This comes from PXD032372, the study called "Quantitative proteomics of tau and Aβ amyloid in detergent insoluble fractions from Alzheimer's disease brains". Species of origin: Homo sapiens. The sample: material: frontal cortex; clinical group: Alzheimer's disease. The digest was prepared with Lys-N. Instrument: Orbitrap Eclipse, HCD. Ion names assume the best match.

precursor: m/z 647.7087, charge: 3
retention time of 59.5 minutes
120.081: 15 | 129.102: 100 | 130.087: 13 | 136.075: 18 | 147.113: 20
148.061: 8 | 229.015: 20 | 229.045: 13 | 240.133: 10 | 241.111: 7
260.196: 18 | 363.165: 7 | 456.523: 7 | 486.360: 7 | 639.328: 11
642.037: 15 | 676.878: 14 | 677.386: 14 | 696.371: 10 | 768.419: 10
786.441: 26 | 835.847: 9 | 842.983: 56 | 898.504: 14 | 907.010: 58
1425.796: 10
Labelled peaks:
129.102,y1-H2O
907.010,y17++
842.983,y16++
786.441,y15++
147.113,y1
260.196,y2
120.081,b2-H2O++
642.037,prec-NH3+++
898.504,y17-NH3++
130.087,y1-NH3
240.133,b2-NH3
Sequences that fit: {"KQISVRGLAGVENVTELK": "probable, 90%"}
Modifications: none | Precursor error: -0.6 ppm | Matched intensity: 67% | Bonds covered: 5 of 17 | Order not fixed by the main ion series: S4-E16